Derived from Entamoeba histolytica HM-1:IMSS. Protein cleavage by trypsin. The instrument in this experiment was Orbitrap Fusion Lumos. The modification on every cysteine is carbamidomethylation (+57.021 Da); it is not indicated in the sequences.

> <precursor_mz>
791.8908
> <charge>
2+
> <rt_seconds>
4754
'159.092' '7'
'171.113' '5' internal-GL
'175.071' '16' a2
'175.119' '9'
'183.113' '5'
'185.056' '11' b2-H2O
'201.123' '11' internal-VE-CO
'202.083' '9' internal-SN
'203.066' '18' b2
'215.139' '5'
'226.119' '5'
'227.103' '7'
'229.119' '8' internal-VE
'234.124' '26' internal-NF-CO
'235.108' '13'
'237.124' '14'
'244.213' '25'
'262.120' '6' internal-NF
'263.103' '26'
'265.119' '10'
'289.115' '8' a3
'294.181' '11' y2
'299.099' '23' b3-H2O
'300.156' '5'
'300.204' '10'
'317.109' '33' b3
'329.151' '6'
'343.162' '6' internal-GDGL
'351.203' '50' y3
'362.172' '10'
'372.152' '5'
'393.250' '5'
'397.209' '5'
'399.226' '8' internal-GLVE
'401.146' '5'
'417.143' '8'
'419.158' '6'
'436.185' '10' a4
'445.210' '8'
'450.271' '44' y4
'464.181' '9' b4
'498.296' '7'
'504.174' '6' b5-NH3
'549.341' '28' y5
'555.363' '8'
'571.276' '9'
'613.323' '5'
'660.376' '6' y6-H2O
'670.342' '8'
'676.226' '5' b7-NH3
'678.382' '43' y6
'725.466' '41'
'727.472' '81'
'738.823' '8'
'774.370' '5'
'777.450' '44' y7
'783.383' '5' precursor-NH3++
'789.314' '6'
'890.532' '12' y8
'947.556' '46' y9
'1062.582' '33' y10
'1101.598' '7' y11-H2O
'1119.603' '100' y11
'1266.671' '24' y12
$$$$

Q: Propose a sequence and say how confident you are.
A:
1) DSNFGDGLVEVVGFK (99%)

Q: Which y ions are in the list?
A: y2, y3, y4, y5, y6, y7, y8, y9, y10, y11 and y12.